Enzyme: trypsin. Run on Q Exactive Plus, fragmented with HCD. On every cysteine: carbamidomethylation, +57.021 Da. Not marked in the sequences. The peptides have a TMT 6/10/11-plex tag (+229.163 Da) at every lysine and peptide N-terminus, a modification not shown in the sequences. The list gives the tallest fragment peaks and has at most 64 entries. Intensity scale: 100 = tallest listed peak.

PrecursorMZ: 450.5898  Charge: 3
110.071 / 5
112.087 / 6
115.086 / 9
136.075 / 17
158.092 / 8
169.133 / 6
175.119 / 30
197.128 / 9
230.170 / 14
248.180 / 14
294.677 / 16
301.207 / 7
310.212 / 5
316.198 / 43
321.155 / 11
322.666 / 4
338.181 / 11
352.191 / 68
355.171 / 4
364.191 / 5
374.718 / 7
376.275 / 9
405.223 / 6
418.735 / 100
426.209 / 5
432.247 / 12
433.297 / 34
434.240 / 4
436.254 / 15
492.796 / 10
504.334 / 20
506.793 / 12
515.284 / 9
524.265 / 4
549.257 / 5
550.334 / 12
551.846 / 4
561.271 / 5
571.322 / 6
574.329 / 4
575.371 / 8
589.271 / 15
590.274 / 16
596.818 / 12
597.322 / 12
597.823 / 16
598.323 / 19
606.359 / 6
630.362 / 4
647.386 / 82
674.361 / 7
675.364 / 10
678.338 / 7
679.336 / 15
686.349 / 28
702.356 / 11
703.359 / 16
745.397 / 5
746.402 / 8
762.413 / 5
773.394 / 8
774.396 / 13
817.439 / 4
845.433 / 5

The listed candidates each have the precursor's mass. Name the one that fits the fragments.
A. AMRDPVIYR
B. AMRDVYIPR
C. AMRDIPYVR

Best fit: A

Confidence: confident
Peak identities: 112.087 (imm R-NH3), 136.075 (imm Y), 158.092 (y1-NH3), 175.119 (y1), 230.170 (intact tag), 294.677 (b3²⁺), 301.207 (b1), 310.212 (internal PVI), 321.155 (y2-NH3), 338.181 (y2), 352.191 (b4²⁺), 432.247 (b2), 434.240 (y3-NH3), 506.793 (b7²⁺), 550.334 (y4), 571.322 (b3-NH3), 630.362 (y5-NH3), 647.386 (y5), 686.349 (b4-NH3), 762.413 (y6)